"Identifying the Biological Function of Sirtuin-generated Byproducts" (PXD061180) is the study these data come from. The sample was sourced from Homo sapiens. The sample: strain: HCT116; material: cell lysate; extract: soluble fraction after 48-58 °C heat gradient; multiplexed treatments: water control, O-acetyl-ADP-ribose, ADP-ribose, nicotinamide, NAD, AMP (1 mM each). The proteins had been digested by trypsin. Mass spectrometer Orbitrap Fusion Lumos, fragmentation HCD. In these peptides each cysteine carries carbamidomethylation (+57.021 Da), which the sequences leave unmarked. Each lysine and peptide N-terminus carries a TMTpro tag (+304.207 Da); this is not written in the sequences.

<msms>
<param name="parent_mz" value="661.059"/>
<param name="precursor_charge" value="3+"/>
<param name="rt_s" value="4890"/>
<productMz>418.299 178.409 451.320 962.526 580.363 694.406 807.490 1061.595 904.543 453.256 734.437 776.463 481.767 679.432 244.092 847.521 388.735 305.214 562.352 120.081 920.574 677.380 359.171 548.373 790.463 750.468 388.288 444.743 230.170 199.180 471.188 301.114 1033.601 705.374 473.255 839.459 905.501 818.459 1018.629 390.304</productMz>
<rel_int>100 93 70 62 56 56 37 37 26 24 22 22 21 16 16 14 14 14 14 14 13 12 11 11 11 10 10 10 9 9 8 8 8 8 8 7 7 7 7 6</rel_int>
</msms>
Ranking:
#1 LPFNEGVILNEK (0.99)
Molecular formula: C79[13C]14H151N17[15N]4O25
Intensity explained: 63%
Cleavages seen: 9 of 11
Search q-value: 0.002
From protein: ATP-binding cassette sub-family B member 10, mitochondrial (ABCB10, Q9NRK6)
Stretches of unproven order: P2-N4
Ion assignments: {"451.320": "y1", "580.363": "y2", "694.406": "y3", "807.490": "y4", "920.574": "y5", "418.299": "b1", "776.463": "b4", "905.501": "b5", "962.526": "b6", "1061.595": "b7", "562.352": "y2-H2O", "677.380": "y3-NH3", "790.463": "y4-NH3", "390.304": "a1", "1033.601": "a7", "244.092": "int NE", "301.114": "int NEG", "359.171": "int PFN", "120.081": "imm(F)", "305.214": "cleaved tag"}